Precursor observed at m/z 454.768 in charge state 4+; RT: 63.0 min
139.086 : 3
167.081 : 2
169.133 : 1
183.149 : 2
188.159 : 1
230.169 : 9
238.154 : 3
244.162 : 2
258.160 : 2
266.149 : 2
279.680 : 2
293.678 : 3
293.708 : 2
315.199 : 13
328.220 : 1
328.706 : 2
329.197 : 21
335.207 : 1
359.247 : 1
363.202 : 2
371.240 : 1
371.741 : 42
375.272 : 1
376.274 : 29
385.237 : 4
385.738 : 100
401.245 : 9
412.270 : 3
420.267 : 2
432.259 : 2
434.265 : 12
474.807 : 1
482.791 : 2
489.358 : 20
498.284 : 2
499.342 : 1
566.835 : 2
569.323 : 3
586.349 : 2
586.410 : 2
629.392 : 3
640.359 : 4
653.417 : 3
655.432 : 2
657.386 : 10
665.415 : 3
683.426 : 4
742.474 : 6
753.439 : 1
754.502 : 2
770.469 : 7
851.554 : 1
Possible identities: {"[+229.1629]-REAALPPVS[+79.9663]PLK[+229.1629]": "very strong, 99%"}
Monoisotopic mass: 1815.0425 Da; Explained intensity: 69%; Bond coverage: 9 of 11; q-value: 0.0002; Source protein: Eukaryotic translation initiation factor 4 gamma 1 (EIF4G1, Q04637); Residues whose order the peaks leave open: R1-E2, V8-S9
Marked peaks:
b5++: 385.738
y1: 376.274
b4++: 329.197
y2: 489.358
b6++: 434.265
b4: 657.386
cleaved tag: 230.169
b5: 770.469
a5: 742.474
b4-NH3: 640.359
b3-NH3: 569.323
a4: 629.392
b3++: 293.678
b7++: 482.791
y3: 586.410
b2++: 258.160
y5-H3PO4: 754.502
y4-H3PO4: 655.432
b2-NH3: 498.284
y3++: 293.708
b3: 586.349
b9-H3PO4++: 566.835
y6-H3PO4: 851.554
y4-H3PO4++: 328.220
b5-NH3: 753.439
y1-NH3: 359.247
y7-H3PO4++: 474.807

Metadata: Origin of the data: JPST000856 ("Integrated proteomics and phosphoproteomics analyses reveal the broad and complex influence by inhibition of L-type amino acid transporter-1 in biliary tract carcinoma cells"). The sample was prepared from Homo sapiens. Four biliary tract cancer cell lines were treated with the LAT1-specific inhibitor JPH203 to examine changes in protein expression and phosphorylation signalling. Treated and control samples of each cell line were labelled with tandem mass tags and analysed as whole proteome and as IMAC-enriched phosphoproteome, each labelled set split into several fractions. Conditions of this sample: strain: KKU-213; material: biliary tract cancer cells; extract: IMAC phosphopeptide enrichment. The proteins were cleaved with trypsin. Spectra were acquired on Q Exactive.